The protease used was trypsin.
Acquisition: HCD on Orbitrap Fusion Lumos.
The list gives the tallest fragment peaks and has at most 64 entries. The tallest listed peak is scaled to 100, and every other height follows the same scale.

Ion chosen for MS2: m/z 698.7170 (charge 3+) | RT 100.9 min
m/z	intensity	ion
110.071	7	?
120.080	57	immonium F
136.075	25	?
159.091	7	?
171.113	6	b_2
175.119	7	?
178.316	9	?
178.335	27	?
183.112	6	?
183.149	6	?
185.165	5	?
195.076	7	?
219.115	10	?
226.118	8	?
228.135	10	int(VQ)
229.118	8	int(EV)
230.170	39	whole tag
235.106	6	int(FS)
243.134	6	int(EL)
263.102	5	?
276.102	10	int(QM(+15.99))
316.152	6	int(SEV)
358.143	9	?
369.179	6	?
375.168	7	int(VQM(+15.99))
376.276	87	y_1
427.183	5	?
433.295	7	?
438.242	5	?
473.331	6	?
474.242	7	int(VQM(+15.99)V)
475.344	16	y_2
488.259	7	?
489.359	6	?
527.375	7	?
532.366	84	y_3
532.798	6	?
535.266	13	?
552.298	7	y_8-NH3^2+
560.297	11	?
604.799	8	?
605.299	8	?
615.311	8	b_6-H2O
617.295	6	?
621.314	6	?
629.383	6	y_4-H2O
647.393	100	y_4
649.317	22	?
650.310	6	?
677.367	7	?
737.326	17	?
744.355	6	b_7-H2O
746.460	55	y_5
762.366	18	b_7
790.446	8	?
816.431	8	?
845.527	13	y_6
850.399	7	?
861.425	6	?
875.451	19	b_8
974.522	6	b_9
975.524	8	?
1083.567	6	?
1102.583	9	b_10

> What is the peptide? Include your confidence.
LGFSEVELVQM(+15.99)VVDGVK(+229.16) (99%)

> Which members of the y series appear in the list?
y1, y2, y3, y4, y5 and y6.